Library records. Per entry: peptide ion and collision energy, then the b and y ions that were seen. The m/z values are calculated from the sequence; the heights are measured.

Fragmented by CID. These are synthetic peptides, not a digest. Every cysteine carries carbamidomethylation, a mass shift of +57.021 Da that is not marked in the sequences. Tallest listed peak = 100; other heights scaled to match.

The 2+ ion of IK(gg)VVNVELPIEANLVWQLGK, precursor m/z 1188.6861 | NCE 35
356.229,1 [b2]
445.277,2 [y4]
455.298,6 [b3]
554.366,8 [b4]
631.356,14 [y5]
668.409,6 [b5]
710.414,1 [b12²⁺]
730.425,6 [y6]
767.477,16 [b6]
843.509,3 [y7]
896.520,13 [b7]
912.007,1 [y16²⁺]
957.552,5 [y8]
1009.604,50 [b8]
1011.075,20 [y18²⁺]
1028.589,9 [y9]
1030.581,1 [b17²⁺]
1087.123,2 [b18²⁺]
1106.657,2 [b9]
1132.144,8 [y19²⁺]
1157.631,9 [y10]
1219.741,3 [b10]
1270.715,2 [y11]
1348.783,5 [b11]
1367.768,100 [y12]
1419.821,3 [b12]
1480.852,26 [y13]
1533.864,2 [b13]
1609.895,34 [y14]
1646.948,4 [b14]
1708.963,9 [y15]
1746.016,11 [b15]
1823.006,15 [y16]
1922.075,10 [y17]
1932.095,4 [b16]

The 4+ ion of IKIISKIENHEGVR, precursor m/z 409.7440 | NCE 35
175.119,3 [y1]
242.186,6 [b2]
299.159,2 [y5²⁺]
318.498,6 [y8³⁺]
331.209,10 [y3]
347.222,1 [b9³⁺]
355.270,3 [b3]
356.180,7 [y6²⁺]
390.207,6 [y10³⁺]
392.908,13 [b10³⁺]
398.786,2 [b7²⁺]
420.702,3 [y7²⁺]
427.902,11 [y11³⁺]
435.922,9 [b11³⁺]
454.930,1 [b12³⁺]
460.251,38 [y4]
463.308,3 [b8²⁺]
465.597,100 [y12³⁺]
468.354,5 [b4]
477.244,13 [y8²⁺]
508.295,48 [y13³⁺]
520.329,2 [b9²⁺]
541.291,4 [y9²⁺]
555.386,1 [b5]
584.807,31 [y10²⁺]
588.859,3 [b10²⁺]
597.310,1 [y5]
641.349,6 [y11²⁺]
683.481,2 [b6]
697.891,5 [y12²⁺]

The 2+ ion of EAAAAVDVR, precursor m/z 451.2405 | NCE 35
175.119,6 [y1]
201.087,5 [b2]
272.124,5 [b3]
274.187,22 [y2]
280.164,2 [y5²⁺]
315.682,4 [y6²⁺]
343.161,7 [b4]
351.201,12 [y7²⁺]
386.719,1 [y8²⁺]
389.214,100 [y3]
414.198,8 [b5]
488.283,96 [y4]
513.267,5 [b6]
559.320,90 [y5]
628.294,8 [b7]
630.357,17 [y6]
701.394,12 [y7]

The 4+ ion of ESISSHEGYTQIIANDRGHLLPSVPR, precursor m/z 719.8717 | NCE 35
272.172,1 [y2]
278.166,11 [y5²⁺]
334.708,2 [y6²⁺]
371.240,2 [y3]
377.896,3 [y10³⁺]
458.272,6 [y4]
477.932,1 [y13³⁺]
495.712,2 [b9²⁺]
515.627,8 [y14³⁺]
546.236,2 [b10²⁺]
553.321,5 [y15³⁺]
555.325,100 [y5]
566.341,18 [y10²⁺]
596.008,4 [y16³⁺]
610.265,6 [b11²⁺]
623.854,5 [y11²⁺]
629.690,7 [y17³⁺]
634.638,2 [b17³⁺]
641.289,2 [b6]
653.645,3 [b18³⁺]
666.807,13 [b12²⁺]
668.409,15 [y6]
680.876,22 [y12²⁺]
684.045,11 [y18³⁺]
699.331,21 [b19³⁺]
703.052,8 [y19³⁺]
737.026,46 [b20³⁺]
746.066,4 [y20³⁺]
758.868,2 [b14²⁺]
770.332,1 [b7]
772.936,72 [y14²⁺]
774.721,83 [b21³⁺]
781.493,8 [y7]
791.752,12 [y21³⁺]
807.072,1 [b22³⁺]
815.889,2 [b15²⁺]
820.763,11 [y22³⁺]
827.353,1 [b8]
829.478,32 [y15²⁺]
836.082,3 [b23³⁺]
849.774,26 [y23³⁺]
869.105,1 [b24³⁺]
873.402,3 [b16²⁺]
887.468,9 [y24³⁺]
893.508,10 [y16²⁺]
901.456,2 [b25³⁺]
916.479,3 [y25³⁺]
918.552,1 [y8]
944.032,3 [y17²⁺]
975.573,3 [y9]
979.964,2 [b18²⁺]
990.416,5 [b9]
1048.493,9 [b19²⁺]
1054.074,2 [y19²⁺]
1091.464,2 [b10]
1105.035,3 [b20²⁺]
1161.577,10 [b21²⁺]
1219.523,5 [b11]
1332.607,3 [b12]

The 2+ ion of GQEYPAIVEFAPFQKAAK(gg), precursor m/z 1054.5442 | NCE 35
315.130,2 [b3]
332.193,4 [y2]
403.230,4 [y3]
478.193,3 [b4]
531.325,8 [y4]
561.309,1 [y9²⁺]
575.246,2 [b5]
646.283,3 [b6]
659.383,3 [y5]
731.906,2 [y12²⁺]
759.367,18 [b7]
767.425,4 [y13²⁺]
806.452,6 [y6]
815.951,36 [y14²⁺]
853.433,1 [b15²⁺]
858.436,12 [b8]
888.951,2 [b16²⁺]
897.483,25 [y15²⁺]
903.505,100 [y7]
924.470,5 [b17²⁺]
962.004,11 [y16²⁺]
974.542,39 [y8]
987.478,9 [b9]
1026.033,1 [y17²⁺]
1121.610,27 [y9]
1134.547,11 [b10]
1205.584,26 [b11]
1250.653,47 [y10]
1349.721,54 [y11]
1449.705,1 [b13]
1462.805,11 [y12]
1533.842,5 [y13]
1577.763,3 [b14]
1630.895,38 [y14]
1705.858,3 [b15]
1776.896,7 [b16]
1793.958,2 [y15]
1847.933,16 [b17]

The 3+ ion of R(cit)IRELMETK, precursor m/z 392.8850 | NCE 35
147.113,3 [y1]
189.105,2 [y3²⁺]
248.160,47 [y2]
254.625,25 [y4²⁺]
271.176,4 [b2]
278.664,2 [b4²⁺]
311.167,9 [y5²⁺]
335.206,6 [b5²⁺]
375.689,4 [y6²⁺]
377.203,55 [y3]
400.726,2 [b6²⁺]
453.739,34 [y7²⁺]
465.247,31 [b7²⁺]
508.244,100 [y4]
510.281,30 [y8²⁺]
515.771,9 [b8²⁺]
556.320,1 [b4]
621.328,5 [y5]
669.404,2 [b5]
800.445,1 [b6]